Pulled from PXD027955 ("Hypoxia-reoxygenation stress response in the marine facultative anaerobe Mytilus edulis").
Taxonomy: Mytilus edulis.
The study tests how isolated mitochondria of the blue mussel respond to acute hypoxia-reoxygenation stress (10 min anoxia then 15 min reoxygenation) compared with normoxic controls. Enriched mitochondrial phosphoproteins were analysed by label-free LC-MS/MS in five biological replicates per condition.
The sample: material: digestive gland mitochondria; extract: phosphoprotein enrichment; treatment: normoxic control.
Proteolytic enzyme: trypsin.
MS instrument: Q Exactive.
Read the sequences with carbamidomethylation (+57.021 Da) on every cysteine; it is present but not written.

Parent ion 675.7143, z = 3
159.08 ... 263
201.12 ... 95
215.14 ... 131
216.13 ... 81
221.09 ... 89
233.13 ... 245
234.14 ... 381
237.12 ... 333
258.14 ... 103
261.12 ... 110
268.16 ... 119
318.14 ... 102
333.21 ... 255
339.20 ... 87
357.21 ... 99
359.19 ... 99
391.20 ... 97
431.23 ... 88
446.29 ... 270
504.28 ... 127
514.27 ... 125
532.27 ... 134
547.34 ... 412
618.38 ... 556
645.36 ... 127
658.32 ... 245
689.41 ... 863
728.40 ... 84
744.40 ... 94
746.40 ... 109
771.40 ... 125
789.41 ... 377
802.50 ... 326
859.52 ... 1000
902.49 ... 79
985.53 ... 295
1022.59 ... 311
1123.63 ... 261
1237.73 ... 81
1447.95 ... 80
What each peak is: b2 at 159.08; int(VT) at 201.12; y4-NH3²⁺ at 215.14; y2-H2O at 216.13; int(YG) at 221.09; int(PY-CO) at 233.13; y2 at 234.14; b3 at 258.14; int(PY) at 261.12; int(GPY) at 318.14; y3 at 333.21; int(LAAT) at 357.21; b4 at 359.19; int(GPYL) at 431.23; y4 at 446.29; y5 at 547.34; y6 at 618.38; b7-H2O at 658.32; y7 at 689.41; b8-H2O at 771.40; b8 at 789.41; y8 at 802.50; y9 at 859.52; b9 at 902.49; b10-H2O at 985.53; y10 at 1022.59; y11 at 1123.63
Best match: TGVTGPYLLTYGLAATLVSK
ID confidence: 0.99
Mods: none; Molecular formula: C94H153N21O28; Theoretical neutral mass: 2024.1194 Da; Mass error: +0.8 ppm; Matched intensity: 82%; Backbone bonds with an ion: 14 of 19; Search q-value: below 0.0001; Protein match: ATP synthase subunit b (MEDL_26226, A0A8S3S1F7); Protein positions: 104-123; Taxon: Mytilus edulis; Neutral mass: 2024.121 Da